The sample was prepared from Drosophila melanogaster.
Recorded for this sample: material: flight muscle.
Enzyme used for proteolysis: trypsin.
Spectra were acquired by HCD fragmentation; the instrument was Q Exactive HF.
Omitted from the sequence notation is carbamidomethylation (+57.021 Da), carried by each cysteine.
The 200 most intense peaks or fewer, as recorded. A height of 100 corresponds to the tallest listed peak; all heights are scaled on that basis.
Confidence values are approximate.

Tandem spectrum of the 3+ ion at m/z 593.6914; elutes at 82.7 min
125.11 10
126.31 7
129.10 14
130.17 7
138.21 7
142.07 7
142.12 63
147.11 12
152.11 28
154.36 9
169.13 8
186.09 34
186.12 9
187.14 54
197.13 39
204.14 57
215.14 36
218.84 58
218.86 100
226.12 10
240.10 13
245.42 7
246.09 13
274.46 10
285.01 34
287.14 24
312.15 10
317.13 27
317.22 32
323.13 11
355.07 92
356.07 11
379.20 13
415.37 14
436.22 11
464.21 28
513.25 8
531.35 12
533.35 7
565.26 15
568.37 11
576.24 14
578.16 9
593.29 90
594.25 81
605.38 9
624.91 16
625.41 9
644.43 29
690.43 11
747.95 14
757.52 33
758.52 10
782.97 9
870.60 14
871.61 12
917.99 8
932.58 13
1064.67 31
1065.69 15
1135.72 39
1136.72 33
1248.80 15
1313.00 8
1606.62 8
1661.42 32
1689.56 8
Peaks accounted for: 147.11: y1 | 204.14: y2 | 317.22: y3 | 531.35: y5 | 644.43: y6 | 757.52: y7 | 870.60: y8 | 1064.67: y10 | 1135.72: y11 | 568.37: y11(2+) | 1248.80: y12 | 624.91: y12(2+) | 690.43: y13(2+) | 782.97: y15(2+) | 215.14: b2 | 129.10: y1-18 | 186.12: y2-18 | 197.13: b2-18 | 513.25: b5-18 | 187.14: a2 | 287.14: internal TAN | 317.13: internal ANM | 758.52: y7 13C | 871.61: y8 13C | 1136.72: y11 13C
Match: LTANMIAGHLLLTLLGK - 0.99
Mods: none
Elemental formula: C81H143N21O21S
Error: +2.0 ppm
Bonds covered: 12 of 16
Source protein: ATP synthase subunit a (atp6, B6E0P6)
Residues: 161-177
Precursor neutral mass: 1778.052 Da
Order taken from the database: L1-T2, A3-N4, G8-H9, T13-L14